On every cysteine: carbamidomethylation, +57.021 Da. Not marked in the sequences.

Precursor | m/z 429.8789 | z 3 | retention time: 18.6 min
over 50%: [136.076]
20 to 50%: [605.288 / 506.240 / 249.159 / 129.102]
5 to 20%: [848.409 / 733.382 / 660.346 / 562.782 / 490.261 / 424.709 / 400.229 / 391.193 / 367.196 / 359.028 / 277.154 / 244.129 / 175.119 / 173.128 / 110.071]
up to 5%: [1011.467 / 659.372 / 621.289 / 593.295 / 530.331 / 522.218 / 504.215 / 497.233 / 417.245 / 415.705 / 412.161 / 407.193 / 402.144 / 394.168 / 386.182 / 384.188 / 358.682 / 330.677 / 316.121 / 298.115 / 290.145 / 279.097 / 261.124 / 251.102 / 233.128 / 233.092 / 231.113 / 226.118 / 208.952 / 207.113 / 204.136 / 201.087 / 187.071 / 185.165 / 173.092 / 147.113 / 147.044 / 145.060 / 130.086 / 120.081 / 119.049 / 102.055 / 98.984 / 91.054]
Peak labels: [(175.119, "y1 +R"), (290.145, "y2 +D"), (391.193, "y3 +T"), (490.261, "y4 +V"), (605.288, "y5 +D"), (733.382, "y6 +K"), (367.196, "y6 2+"), (848.409, "y7 +D"), (424.709, "y7 2+"), (1011.467, "y8 +Y"), (506.240, "y8 2+"), (562.782, "y9 2+ +I"), (277.154, "b2 +YI"), (358.682, "y6-NH3 2+"), (415.705, "y7-H2O 2+"), (497.233, "y8-H2O 2+"), (249.159, "a2"), (244.129, "int DK"), (251.102, "int YD-CO"), (279.097, "int YD"), (407.193, "int YDK"), (522.218, "int YDKD"), (136.076, "Y immonium")]
Proposed peptide: YIYDKDVTDR (confidence 0.99)
Formula: C57H86N14O20
Mass error: +0.5 ppm
Backbone bonds with an ion: 9 of 9
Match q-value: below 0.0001
Source protein: Eukaryotic translation initiation factor 3 subunit C (NEZAVI_LOCUS14530, A0A9P0HSJ9)
Protein positions: 520-529
Observed mass: 1286.615 Da

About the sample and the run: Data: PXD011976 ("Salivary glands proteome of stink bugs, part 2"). Sample: Nezara viridula. The sample: material: salivary glands; sex and stage: mature female; extract: soluble protein extract, trypsin digest. The peptides result from digestion with trypsin. MS used: Q Exactive Plus.